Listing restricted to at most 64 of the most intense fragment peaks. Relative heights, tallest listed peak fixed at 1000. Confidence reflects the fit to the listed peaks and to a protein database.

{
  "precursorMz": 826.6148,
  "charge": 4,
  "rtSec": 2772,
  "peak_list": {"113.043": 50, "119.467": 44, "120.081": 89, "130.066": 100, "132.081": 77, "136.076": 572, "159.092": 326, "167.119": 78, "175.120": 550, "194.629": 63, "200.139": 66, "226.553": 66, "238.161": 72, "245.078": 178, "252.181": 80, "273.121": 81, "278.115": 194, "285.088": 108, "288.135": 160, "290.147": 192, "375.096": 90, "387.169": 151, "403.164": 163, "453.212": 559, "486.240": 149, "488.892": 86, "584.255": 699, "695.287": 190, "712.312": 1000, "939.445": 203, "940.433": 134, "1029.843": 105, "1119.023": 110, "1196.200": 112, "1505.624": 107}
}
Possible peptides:
  QQFVEYDKNSDDTVTWDEYNIQMYDR as its M+1 isotope 60%
  anything else 40%
Ion assignments: 120.081: imm. F, 136.076: imm. Y, 159.092: imm. W, 175.120: y1+, 245.078: internal DE, 273.121: y2-NH3+, 278.115: internal YN, 288.135: internal TW, 290.147: y2+, 387.169: b3-NH3+, 403.164: internal TWD, 453.212: y3+, 486.240: b4-NH3+, 584.255: y4+, 695.287: y5-NH3+, 712.312: y5+, 939.445: y7+

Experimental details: Sampled organism(s): Homo sapiens. enzyme=trypsin. Fragmentation = HCD.